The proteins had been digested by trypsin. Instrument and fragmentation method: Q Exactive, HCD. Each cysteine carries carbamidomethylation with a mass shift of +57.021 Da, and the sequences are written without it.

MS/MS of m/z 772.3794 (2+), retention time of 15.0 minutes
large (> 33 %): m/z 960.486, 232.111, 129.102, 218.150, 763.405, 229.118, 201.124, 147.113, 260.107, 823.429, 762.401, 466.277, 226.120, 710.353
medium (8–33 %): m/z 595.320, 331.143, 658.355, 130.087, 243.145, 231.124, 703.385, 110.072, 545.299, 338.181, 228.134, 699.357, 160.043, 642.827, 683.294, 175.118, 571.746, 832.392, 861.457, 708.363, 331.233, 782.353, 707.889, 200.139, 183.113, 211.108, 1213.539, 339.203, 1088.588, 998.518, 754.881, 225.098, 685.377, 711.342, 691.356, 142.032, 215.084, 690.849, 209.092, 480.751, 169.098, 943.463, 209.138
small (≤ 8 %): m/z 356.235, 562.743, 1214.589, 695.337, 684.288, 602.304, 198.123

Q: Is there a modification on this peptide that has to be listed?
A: No, there is none to report.

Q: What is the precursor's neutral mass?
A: Neutral mass: 1542.744 Da; formula: (m/z − 1.00728) × 2.

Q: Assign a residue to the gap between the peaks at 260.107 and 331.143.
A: They sit 71.036 apart, and that matches alanine (A) (residue mass 71.037).

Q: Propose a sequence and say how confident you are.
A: CVATNHVGSSEALAK (confidence 0.99)

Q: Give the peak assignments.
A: 110.072 (imm. H); 129.102 (y1-H2O); 130.087 (y1-NH3); 147.113 (y1); 200.139 (y2-H2O); 201.124 (y2-NH3); 218.150 (y2); 232.111 (a2); 260.107 (b2); 331.143 (b3); 331.233 (y3); 562.743 (b11-H2O^2+); 571.746 (b11^2+); 642.827 (y13^2+); 683.294 (b6); 762.401 (y8); 782.353 (b7); 861.457 (y9); 998.518 (y10); 1213.539 (b12)
Probably mixed in: EVLNKHIDEYRK (2+, m/z 772.41): 229.118 (b2); 466.277 (y3); 595.320 (y4); 823.429 (y6); 960.486 (y7); 1088.588 (y8)